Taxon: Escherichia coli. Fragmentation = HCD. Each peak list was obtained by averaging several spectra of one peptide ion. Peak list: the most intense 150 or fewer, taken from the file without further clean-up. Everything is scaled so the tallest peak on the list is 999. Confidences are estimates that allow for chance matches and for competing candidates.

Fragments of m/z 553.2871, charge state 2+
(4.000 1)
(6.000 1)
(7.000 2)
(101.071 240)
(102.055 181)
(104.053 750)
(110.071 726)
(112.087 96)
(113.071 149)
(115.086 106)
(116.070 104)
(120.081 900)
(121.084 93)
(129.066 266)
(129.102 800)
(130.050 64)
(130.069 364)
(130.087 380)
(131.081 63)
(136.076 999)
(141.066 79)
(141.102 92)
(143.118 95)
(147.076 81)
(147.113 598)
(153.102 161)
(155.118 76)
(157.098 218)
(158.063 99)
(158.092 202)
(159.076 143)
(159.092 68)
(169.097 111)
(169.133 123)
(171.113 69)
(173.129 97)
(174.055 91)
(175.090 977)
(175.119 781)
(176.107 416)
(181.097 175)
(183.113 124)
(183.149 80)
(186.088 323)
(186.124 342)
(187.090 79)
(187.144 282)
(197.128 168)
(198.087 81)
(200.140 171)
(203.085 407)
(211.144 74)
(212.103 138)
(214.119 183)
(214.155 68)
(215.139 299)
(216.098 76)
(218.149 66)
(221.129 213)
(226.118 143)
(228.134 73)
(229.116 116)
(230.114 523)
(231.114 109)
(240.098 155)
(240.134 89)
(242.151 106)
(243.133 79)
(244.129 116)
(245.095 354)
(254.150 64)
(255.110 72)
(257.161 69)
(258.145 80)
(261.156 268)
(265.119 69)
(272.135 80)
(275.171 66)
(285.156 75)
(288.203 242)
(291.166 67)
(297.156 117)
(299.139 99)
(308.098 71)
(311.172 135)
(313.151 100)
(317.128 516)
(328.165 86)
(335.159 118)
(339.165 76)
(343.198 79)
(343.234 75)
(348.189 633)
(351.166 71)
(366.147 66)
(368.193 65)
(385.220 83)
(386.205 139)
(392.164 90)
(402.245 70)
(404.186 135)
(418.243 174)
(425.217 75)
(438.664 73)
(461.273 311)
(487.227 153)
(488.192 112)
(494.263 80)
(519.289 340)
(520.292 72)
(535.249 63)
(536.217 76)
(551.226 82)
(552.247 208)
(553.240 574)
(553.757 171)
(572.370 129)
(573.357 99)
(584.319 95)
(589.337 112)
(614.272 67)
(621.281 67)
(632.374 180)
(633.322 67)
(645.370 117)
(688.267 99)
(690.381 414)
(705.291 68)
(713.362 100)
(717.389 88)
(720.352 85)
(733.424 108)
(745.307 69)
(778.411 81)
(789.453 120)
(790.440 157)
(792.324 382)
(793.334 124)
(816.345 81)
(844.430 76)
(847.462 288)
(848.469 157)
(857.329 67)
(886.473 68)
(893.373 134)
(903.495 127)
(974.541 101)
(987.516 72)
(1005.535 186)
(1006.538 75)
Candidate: MANVTQISNK
P(correct): 99%
Could also be: none
Mods: none
Formula: C45H80N14O16S
Monoisotopic mass: 1104.5597 Da
Bond coverage: 8 of 9
From protein: Flagellar motor switch protein FliG (fliG, P0ABZ1)
Location: 41-50
Species: Escherichia coli
Ion assignments: 101.071 -> immonium Q, 104.053 -> immonium M, 129.102 -> y1-H2O, 130.087 -> y1-NH3, 147.113 -> y1, 175.090 -> a2, 203.085 -> b2, 244.129 -> y2-NH3, 261.156 -> y2, 285.156 -> internal-ANV, 317.128 -> b3, 343.198 -> internal-TQI, 348.189 -> y3, 386.205 -> internal-ANVT, 461.273 -> y4, 589.337 -> y5, 690.381 -> y6, 789.453 -> y7, 886.473 -> y8-NH3, 903.495 -> y8